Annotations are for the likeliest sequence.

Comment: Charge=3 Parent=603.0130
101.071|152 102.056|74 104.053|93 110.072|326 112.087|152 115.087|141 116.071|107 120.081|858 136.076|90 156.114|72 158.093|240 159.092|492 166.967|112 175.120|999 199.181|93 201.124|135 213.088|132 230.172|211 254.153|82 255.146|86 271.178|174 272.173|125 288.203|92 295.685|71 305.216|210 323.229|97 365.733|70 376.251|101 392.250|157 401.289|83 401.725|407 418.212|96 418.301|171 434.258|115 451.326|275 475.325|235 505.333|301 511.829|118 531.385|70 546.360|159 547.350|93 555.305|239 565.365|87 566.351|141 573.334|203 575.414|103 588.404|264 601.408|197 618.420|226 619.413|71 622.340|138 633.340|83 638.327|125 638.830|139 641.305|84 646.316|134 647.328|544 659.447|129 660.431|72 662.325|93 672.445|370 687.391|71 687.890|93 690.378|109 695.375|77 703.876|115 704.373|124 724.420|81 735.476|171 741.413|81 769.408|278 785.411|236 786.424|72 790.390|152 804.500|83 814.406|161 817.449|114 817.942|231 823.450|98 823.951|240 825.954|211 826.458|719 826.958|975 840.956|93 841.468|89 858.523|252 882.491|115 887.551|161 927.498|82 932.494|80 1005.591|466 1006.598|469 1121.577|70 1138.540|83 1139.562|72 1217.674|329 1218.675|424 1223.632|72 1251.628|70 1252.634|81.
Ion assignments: {"imm E": 102.056, "imm R-NH3": 112.087, "imm F": 120.081, "y1-NH3": 158.093, "imm W": 159.092, "y1": 175.120, "y2-NH3": 271.178, "y2": 288.203, "b2²⁺": 295.685, "tag ion": 305.216, "y3": 401.289, "b4²⁺": 401.725, "b1": 434.258, "b2-NH3": 573.334, "y5": 601.408, "b8-H2O²⁺": 638.327, "b8-H2O²⁺ isotope": 638.830, "b8²⁺": 647.328, "y6": 672.445, "y11²⁺": 687.391, "y11²⁺ isotope": 687.890, "b9²⁺": 703.876, "b9²⁺ isotope": 704.373, "b4-NH3": 785.411, "y7": 858.523, "b5-NH3": 932.494, "y8": 1005.591, "y8 isotope": 1006.598, "y10": 1217.674, "y10 isotope": 1218.675}
Match: [+304.2071]-ERPDFWASLLLR (near certain, 99%)
PTMs: a TMTpro tag on the N-terminus | Molecular formula: C78[13C]7H132N20[15N]2O21 | Precursor mass error: +3.2 ppm | Matched intensity: 44% | Bonds covered: 10 of 11 | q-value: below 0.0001 | From protein: Leucine-rich repeat-containing protein 75A (Lrrc75a, Q7TSF4) | Location: 25-36 | Observed mass: 1806.017 Da | Residues whose order the peaks leave open: P3-D4
Looks chimeric with: [+304.2071]-SETFLLMQPWPR, charge 3, m/z 603.67; its peaks: y2 272.173, y4 555.305, b3 622.340, b4 769.408, y6 814.406, b5 882.491

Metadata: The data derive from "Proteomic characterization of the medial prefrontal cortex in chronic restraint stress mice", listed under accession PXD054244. The sample was obtained from Mus musculus. Experimental condition: material: medial prefrontal cortex. Protein cleavage by trypsin. Instrument for these spectra: Orbitrap Fusion Lumos.